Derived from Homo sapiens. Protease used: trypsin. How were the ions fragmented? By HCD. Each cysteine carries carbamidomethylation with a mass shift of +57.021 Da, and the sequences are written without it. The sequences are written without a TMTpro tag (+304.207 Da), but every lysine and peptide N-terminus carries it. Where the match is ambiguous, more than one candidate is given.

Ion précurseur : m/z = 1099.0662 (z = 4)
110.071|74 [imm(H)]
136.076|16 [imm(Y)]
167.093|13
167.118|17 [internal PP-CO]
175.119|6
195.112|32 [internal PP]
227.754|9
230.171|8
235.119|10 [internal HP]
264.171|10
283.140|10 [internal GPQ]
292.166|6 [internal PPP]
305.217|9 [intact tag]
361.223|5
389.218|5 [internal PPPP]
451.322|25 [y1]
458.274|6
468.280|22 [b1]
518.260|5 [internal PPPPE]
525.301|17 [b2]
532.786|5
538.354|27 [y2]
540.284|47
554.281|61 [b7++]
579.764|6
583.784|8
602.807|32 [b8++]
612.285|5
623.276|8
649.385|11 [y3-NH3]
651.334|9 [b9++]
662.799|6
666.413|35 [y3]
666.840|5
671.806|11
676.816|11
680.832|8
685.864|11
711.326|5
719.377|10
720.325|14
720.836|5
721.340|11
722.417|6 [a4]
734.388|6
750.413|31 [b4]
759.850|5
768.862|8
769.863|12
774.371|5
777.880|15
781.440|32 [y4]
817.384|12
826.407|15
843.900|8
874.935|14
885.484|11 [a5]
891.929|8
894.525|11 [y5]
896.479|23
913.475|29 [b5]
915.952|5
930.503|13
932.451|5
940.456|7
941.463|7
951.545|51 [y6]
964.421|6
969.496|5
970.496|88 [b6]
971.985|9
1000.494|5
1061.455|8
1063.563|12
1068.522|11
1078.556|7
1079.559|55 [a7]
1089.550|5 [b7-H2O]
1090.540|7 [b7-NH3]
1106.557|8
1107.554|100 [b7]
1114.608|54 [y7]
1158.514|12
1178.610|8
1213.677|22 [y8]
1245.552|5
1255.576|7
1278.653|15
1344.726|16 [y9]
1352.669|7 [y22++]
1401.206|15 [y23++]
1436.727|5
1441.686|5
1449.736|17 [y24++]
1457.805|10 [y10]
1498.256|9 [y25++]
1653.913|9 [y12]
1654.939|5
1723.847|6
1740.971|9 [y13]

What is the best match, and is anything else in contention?
YGPQYGHPPPPPPPPEYGPHADSPVLMVYGLDQSK, 99%

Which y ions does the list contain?
y1, y2, y3, y4, y5, y6, y7, y8, y9, y10, y12, y13, y22, y23, y24 and y25.